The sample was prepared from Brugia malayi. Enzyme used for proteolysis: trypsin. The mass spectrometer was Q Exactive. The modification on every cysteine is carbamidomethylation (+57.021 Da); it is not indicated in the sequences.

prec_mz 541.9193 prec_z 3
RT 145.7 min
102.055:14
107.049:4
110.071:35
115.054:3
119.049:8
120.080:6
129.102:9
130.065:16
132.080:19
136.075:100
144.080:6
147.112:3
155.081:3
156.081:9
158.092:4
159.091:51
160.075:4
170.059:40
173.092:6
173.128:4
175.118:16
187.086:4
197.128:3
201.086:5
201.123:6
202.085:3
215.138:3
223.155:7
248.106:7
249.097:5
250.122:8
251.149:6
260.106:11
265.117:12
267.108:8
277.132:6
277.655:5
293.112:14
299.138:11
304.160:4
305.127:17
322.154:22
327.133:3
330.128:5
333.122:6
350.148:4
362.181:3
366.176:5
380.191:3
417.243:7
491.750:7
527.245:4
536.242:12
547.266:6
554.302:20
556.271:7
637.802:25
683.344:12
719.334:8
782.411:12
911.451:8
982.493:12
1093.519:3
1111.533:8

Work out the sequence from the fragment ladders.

For precursor m/z 541.9193 and charge 3+: neutral mass 1622.736 Da.

y ions, from the C-terminus, starting at water plus a proton (19.018):
y1 175.118: +156.100 = R
y2 304.160: +129.042 = E
y3 417.243: +113.083 = L/I
y4 554.302: +137.059 = H
y5 683.344: +129.042 = E
y6 782.411: +99.067 = V
y7 911.451: +129.040 = E
y8 982.493: +71.042 = A
y9 1111.533: +129.040 = E
What is left from the last y ion to MH+: 512.21 = an unassigned stretch

Putting the steps together: <512.21>EAEVEHLER. This is not a full sequence. L = Leu or Ile.

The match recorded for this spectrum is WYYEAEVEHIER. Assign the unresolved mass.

512.21: WYY, 512.206 by calculation
Its calculated mass is 1622.737 Da, and the precursor gives 1622.736.

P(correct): 99%
Assignments: 175.118 y1, 304.160 y2, 417.243 y3, 554.302 y4, 277.655 y4(2+), 683.344 y5, 782.411 y6, 911.451 y7, 982.493 y8, 491.750 y8(2+), 1111.533 y9, 556.271 y9(2+), 637.802 y10(2+), 719.334 y11(2+), 350.148 b2, 158.092 y1-17, 1093.519 y9-18, 547.266 y9-18(2+), 322.154 a2, 536.242 parent-17(3+), 173.092 internal EA-28, 201.086 internal EA, 223.155 internal HI-28, 249.097 internal EH-18, 251.149 internal HI, 265.117 internal YE-28, 267.108 internal EH, 293.112 internal YE, 299.138 internal YY-28, 327.133 internal YY, 330.128 internal EAE, 362.181 internal EHI-18, 366.176 internal VEH, 380.191 internal EHI, 102.055 imm(E), 110.071 imm(H), 136.075 imm(Y), 159.091 imm(W)